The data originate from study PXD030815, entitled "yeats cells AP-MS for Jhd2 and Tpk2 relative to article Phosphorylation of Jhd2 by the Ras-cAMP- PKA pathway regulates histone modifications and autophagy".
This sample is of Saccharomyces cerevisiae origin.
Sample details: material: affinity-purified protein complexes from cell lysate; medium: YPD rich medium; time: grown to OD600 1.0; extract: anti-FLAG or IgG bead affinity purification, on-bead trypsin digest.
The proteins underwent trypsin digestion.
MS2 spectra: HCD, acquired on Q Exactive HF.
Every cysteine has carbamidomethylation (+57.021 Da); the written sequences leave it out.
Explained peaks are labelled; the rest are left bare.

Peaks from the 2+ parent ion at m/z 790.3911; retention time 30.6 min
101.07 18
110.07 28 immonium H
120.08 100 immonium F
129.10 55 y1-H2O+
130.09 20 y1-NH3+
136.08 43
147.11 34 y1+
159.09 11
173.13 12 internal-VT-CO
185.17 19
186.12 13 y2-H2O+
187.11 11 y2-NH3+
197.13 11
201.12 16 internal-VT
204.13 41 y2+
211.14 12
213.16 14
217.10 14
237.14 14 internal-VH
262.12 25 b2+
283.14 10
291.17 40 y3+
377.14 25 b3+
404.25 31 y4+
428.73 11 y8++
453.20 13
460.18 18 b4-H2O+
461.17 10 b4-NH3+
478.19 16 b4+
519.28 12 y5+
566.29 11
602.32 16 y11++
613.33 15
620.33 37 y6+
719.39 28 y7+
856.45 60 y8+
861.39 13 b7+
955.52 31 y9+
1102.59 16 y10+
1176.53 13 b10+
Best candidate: FNDTFVHVTDLSGK, 99%
Calculated mass: 1578.7678 Da; Explained intensity: 80%; Backbone bonds with an ion: 12 of 13; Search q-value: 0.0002